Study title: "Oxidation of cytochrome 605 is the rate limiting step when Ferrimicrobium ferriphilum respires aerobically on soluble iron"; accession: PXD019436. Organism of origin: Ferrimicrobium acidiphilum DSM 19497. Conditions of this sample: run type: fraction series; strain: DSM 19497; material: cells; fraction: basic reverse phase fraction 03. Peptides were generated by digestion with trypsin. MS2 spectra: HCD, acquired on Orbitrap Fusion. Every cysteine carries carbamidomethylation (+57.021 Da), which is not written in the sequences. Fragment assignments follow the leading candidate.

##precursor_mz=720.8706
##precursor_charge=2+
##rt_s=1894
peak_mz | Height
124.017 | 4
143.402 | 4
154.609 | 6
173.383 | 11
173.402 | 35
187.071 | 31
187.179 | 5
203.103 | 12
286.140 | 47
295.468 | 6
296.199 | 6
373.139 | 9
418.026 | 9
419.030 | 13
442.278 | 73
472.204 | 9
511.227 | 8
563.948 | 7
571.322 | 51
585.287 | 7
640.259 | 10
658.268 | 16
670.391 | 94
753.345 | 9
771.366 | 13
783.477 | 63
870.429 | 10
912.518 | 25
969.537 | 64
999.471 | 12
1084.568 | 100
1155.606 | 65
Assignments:
y4 442.278
y5 571.322
y6 670.391
y7 783.477
y8 912.518
y9 969.537
y10 1084.568
y11 1155.606
b2 187.071
b3 286.140
b5 472.204
b7 658.268
b8 771.366
b9 870.429
b10 999.471
b7-H2O 640.259
b8-H2O 753.345
int(ADGE) 373.139
Candidate: GEVADGEIVEPLGR
Estimated confidence: confident
Next best: -
Mods: none
Elemental formula: C61H101N17O23
Calculated mass: 1439.7256 Da
Precursor mass error: +0.7 ppm
Matched intensity: 84%
Bonds covered: 9 of 13
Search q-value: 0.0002
From protein: 2-oxoisovalerate dehydrogenase subunit beta (bfmBAB, A0A0D8FVH4)
Taxon: Ferrimicrobium acidiphilum
Precursor neutral mass: 1439.727 Da
Order not fixed by the main ion series: G1-E2, P11-R14